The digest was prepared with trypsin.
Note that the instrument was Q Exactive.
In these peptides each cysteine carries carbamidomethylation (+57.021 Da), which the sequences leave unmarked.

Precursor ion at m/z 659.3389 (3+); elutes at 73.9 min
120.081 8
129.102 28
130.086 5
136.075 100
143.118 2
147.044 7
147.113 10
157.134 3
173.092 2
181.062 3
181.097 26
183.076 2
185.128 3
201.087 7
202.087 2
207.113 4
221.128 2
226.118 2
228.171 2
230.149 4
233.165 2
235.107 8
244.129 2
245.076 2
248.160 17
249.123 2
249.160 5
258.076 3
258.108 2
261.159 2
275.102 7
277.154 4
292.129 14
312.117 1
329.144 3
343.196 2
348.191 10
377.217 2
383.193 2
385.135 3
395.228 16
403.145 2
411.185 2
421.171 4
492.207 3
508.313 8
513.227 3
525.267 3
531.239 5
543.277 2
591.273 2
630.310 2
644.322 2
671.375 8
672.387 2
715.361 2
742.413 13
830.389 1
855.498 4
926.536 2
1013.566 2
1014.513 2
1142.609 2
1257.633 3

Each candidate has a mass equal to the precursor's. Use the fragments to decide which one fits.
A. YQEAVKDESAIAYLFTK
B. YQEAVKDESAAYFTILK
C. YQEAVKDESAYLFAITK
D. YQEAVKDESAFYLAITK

The peptide is YQEAVKDESAIAYLFTK (A). A count of matched b and y ions gives 15 for A, 10 for B, 11 for C and 11 for D.

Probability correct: 0.99
Marked peaks: imm(F) = 120.081, y1-H2O = 129.102, y1-NH3 = 130.086, imm(Y) = 136.075, y1 = 147.113, int(AI-CO) = 157.134, int(EA-CO) = 173.092, int(EA-H2O) = 183.076, int(AI) = 185.128, int(EA) = 201.087, int(AY-CO) = 207.113, int(FT-CO) = 221.128, int(VK) = 228.171, y2-H2O = 230.149, int(LF-CO) = 233.165, int(AY) = 235.107, int(KD) = 244.129, int(DE) = 245.076, y2 = 248.160, int(FT) = 249.123, int(YL-CO) = 249.160, int(QE) = 258.108, int(LF) = 261.159, b2-NH3 = 275.102, int(YL) = 277.154, b2 = 292.129, int(QEA) = 329.144, int(VKD) = 343.196, int(IAY) = 348.191, y3-H2O = 377.217, y3 = 395.228, int(DESA) = 403.145, b3 = 421.171, b4 = 492.207, y4 = 508.313, int(YLFT) = 525.267, b5 = 591.273, y5 = 671.375, y6 = 742.413, y7 = 855.498, y8 = 926.536, y9 = 1013.566, y10 = 1142.609, y11 = 1257.633